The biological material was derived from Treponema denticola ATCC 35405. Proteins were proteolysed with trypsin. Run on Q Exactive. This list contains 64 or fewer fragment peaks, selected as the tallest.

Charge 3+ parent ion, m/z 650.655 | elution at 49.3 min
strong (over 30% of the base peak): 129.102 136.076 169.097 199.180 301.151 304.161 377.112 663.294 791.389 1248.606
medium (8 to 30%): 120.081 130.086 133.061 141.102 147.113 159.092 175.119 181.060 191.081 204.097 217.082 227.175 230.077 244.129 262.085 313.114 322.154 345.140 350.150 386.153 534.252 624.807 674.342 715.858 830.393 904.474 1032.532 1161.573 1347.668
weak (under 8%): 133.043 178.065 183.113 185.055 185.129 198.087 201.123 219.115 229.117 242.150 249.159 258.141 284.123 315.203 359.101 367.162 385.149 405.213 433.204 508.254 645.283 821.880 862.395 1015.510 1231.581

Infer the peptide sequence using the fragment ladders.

The precursor at m/z 650.655 with charge 3+ has a neutral mass of 1948.943 Da.

y series, read from the C-terminus, beginning at water plus a proton (19.018):
y1 175.119: +156.101 = R
y2 304.161: +129.042 = E
y3 433.204: +129.043 = E
y4 534.252: +101.048 = T
y5 663.294: +129.042 = E
y6 791.389: +128.095 = K
y7 904.474: +113.085 = L/I
y8 1032.532: +128.058 = Q
y9 1161.573: +129.041 = E
y10 1248.606: +87.033 = S
y11 1347.668: +99.062 = V
Subtracting the last y ion from MH+: 602.28 = a gap that this step does not resolve

From these steps alone: [602.28]VSEQLKETEER. Read L as L or I.

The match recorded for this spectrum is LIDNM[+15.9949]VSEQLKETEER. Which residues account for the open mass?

Gap 602.28 -> LIDNM[+15.9949] (602.273)
Calculated mass 1948.941 Da; observed 1948.943 Da.

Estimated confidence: 99%
Annotated peaks: 175.119 (y1) | 304.161 (y2) | 433.204 (y3) | 534.252 (y4) | 663.294 (y5) | 791.389 (y6) | 904.474 (y7) | 1032.532 (y8) | 1161.573 (y9) | 1248.606 (y10) | 624.807 (y10^2) | 1347.668 (y11) | 674.342 (y11^2) | 862.395 (y14^2) | 227.175 (b2) | 645.283 (y5-18) | 1015.510 (y8-17) | 508.254 (y8-17^2) | 1231.581 (y10-17) | 830.393 (y14-64^2) | 199.180 (a2) | 201.123 (internal ID-28) | 217.082 (internal SE) | 229.117 (internal ID) | 230.077 (internal DN) | 242.150 (internal QL) | 262.085 (internal NM[+15.9949]) | 345.140 (internal SEQ) | 377.112 (internal DNM[+15.9949])